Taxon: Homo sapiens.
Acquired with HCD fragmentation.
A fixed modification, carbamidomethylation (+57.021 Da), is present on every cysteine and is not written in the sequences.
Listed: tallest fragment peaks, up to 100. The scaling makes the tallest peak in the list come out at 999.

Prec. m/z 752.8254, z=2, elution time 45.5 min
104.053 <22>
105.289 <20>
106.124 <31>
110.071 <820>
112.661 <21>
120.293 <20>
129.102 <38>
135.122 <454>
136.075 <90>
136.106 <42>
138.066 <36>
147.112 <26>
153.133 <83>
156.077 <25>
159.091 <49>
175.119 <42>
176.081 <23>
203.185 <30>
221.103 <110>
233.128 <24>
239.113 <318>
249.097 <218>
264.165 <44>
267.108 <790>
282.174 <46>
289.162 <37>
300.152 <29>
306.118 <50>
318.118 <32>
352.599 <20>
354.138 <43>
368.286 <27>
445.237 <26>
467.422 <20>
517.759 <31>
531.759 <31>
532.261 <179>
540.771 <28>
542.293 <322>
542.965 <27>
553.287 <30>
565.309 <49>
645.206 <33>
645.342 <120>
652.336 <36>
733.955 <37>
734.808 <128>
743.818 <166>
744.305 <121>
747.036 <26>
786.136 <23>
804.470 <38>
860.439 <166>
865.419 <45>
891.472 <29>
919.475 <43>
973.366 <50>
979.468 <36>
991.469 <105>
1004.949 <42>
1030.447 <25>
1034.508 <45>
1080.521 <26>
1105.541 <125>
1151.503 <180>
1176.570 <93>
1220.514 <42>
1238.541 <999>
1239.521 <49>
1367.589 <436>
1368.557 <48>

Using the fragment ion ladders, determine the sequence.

Given a precursor m/z of 752.8254 and a charge of 2+, the neutral mass equals 1503.636 Da.

y series from the C-terminal end, starting value H2O + H+ (19.018):
y1 175.119: +156.101 = R
y2 289.162: +114.043 = N
y4 532.261: +243.099 = possibly D + Q, or E + N, or G + W
y5 645.342: +113.081 = L/I
y7 860.439: +215.097 = possibly N + T, or Q + S
y8 991.469: +131.030 = M
y9 1151.503: +160.034 = C(+57.02)
y10 1238.541: +87.038 = S
y11 1367.589: +129.048 = E
Last y ion to whole peptide (MH+): 137.05 = H

In the b series, reading runs from the N-terminus and begins at a proton (1.007):
b2 267.108: +266.101 = possibly E + H
b3 354.138: +87.030 = S
b5 645.206: +291.068 = possibly C(+57.02) + M

Result: HESCM{215.097}L{243.099}NR, incomplete where a mass is shown. Leu and Ile weigh the same, so both are written L.

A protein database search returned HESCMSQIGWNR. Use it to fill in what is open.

SQ weighs 215.091, for the gap of 215.097.
GW weighs 243.101, for the gap of 243.099.
The whole peptide comes to 1503.635 Da, against 1503.636 measured.

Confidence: 0.99
Ion assignments: 104.053 (imm. M), 110.071 (imm. H), 159.091 (imm. W), 175.119 (y1), 239.113 (a2), 249.097 (b2-H2O), 267.108 (b2), 289.162 (y2), 354.138 (b3), 532.261 (y4), 645.206 (b5), 645.342 (y5), 743.818 (p-H2O++), 744.305 (p-NH3++), 860.439 (y7), 991.469 (y8), 1151.503 (y9), 1220.514 (y10-H2O), 1238.541 (y10), 1367.589 (y11)